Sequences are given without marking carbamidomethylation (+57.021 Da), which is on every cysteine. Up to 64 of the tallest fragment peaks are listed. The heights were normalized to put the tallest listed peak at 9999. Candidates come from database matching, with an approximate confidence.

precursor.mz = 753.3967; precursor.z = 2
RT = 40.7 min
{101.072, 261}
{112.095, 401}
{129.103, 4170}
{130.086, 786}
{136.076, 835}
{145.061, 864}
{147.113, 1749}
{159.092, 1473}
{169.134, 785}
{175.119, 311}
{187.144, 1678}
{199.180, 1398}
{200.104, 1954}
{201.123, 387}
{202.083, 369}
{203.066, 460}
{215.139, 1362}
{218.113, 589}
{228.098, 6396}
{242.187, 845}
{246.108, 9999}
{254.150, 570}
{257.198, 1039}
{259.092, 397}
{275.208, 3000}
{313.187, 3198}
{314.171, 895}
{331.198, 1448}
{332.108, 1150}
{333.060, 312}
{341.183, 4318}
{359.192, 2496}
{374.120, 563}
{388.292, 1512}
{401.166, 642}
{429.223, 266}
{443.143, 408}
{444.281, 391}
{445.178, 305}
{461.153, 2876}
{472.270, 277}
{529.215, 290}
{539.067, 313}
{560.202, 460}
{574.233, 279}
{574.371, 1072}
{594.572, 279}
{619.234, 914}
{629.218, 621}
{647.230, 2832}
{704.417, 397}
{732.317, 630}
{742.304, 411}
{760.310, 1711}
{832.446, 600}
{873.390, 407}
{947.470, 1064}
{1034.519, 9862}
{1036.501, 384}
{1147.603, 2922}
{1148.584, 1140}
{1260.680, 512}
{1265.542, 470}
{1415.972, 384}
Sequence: SGTLISDEEWIKK 99%
Molecular formula: C67H108N16O23
Source protein: Endo-1,4-beta-xylanase (TPE_0521, S5ZKA9)
Precursor neutral mass: 1504.779 Da
Residues whose order the peaks leave open: S1-G2
Peak labels: 246.108 (b3), 1034.519 (y8), 228.098 (b3-18), 341.183 (b4-18), 129.103 (y1-18), 275.208 (y2), 1147.603 (y9), 461.153 (SDEE internal), 359.192 (b4), 147.113 (y1), 187.144 (TL-28 internal), 388.292 (y3), 159.092 (Imm-W), 331.198 (a4), 215.139 (TL internal), 332.108 (SDE internal), 574.371 (y4), 947.470 (y7), 257.198 (y2-18), 145.061 (b2), 242.187 (IK internal), 130.086 (y1-17), 832.446 (y6), 218.113 (a3), 374.120 (DEE internal), 1260.680 (y10), 203.066 (SD internal), 560.202 (DEEW internal), 259.092 (EE internal), 444.281 (a5), 201.123 (IS internal), 472.270 (b5)

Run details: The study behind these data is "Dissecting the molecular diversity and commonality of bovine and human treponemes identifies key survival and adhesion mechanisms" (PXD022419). Experimental condition: organism: Treponema pedis; material: cell pellet. Cleaved with trypsin. Spectrometer: Q Exactive.